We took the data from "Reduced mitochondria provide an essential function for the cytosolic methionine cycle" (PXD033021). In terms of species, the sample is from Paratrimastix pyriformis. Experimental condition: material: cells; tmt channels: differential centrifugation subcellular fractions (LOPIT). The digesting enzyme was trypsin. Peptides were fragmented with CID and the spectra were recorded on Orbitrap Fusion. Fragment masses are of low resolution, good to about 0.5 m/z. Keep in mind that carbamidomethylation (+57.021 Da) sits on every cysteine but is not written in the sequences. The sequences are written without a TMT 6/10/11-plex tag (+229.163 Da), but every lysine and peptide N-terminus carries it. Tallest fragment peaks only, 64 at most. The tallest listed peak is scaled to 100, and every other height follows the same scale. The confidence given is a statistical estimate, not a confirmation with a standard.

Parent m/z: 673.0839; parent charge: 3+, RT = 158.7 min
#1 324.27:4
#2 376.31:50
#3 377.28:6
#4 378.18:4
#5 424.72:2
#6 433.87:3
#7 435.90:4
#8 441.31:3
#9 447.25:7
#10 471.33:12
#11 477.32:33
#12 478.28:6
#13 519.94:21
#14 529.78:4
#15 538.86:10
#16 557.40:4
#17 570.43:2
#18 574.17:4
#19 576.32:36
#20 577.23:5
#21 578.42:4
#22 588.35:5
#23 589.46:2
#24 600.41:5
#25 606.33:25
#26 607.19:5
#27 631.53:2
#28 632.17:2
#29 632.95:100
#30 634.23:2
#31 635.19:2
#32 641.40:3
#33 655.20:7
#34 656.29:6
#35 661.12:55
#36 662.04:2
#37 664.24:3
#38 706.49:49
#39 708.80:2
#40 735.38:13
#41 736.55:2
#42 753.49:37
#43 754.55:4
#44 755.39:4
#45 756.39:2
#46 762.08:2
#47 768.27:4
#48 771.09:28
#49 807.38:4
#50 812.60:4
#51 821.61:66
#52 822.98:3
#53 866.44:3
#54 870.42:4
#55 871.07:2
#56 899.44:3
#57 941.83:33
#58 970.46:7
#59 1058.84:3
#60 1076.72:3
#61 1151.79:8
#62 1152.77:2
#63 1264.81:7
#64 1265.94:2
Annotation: 376.31 -> y1, 471.33 -> b7(2+), 477.32 -> y2, 478.28 -> y2 isotope, 519.94 -> b8(2+), 538.86 -> y7(2+), 557.40 -> b3, 576.32 -> b9(2+), 588.35 -> y3-H2O, 589.46 -> y3-H2O isotope, 606.33 -> y3, 607.19 -> y3 isotope, 632.95 -> b10(2+), 706.49 -> b11(2+), 735.38 -> y4-H2O, 736.55 -> y4-H2O isotope, 753.49 -> y4, 754.55 -> y4 isotope, 771.09 -> b12(2+), 821.61 -> b13(2+), 866.44 -> y5, 1076.72 -> y7, 1151.79 -> b9, 1152.77 -> b9 isotope, 1264.81 -> b10, 1265.94 -> b10 isotope
Possible sequences:
  TLIVVDAPLLFETK | confident
Molecular formula: C90[13C]8H163N17[15N]2O25; Calculated monoisotopic mass: 2016.2277 Da; Error: +1.1 ppm; Cleavages seen: 8 of 13; Source protein: Dephospho-CoA kinase (PAPYR_2187, A0ABQ8UT23); Residues: 412-425; Organism: Paratrimastix pyriformis; Precursor neutral mass: 2016.230 Da